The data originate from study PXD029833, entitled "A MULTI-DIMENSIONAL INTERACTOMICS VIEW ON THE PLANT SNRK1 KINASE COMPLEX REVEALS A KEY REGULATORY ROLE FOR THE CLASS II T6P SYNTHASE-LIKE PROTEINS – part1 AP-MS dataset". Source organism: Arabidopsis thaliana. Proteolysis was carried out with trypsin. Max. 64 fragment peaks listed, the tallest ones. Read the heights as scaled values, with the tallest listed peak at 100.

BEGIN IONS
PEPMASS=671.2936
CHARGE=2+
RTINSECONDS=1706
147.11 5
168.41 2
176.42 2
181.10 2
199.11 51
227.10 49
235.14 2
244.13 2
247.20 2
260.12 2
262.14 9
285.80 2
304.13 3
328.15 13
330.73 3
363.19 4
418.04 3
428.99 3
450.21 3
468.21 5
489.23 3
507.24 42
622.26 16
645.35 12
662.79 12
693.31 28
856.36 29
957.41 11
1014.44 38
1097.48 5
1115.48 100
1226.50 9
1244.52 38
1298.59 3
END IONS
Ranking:
#1 PETGTYADGSTDK [0.99]
Chemical formula: C55H84N14O25 | Monoisotopic mass: 1340.5732 Da | Precursor mass error: -0.4 ppm | Bond coverage: 11 of 12 | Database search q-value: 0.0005 | Species: Arabidopsis thaliana | Precursor neutral mass: 1340.573 Da
Peaks accounted for: 147.11 y1, 199.11 a2, 227.10 b2, 244.13 y2-H2O, 260.12 internal-TGT, 262.14 y2, 328.15 b3, 363.19 y3, 468.21 b5-H2O, 489.23 y5-H2O, 507.24 y5, 622.26 y6, 693.31 y7, 856.36 y8, 957.41 y9, 1014.44 y10, 1097.48 y11-H2O, 1115.48 y11, 1226.50 y12-H2O, 1244.52 y12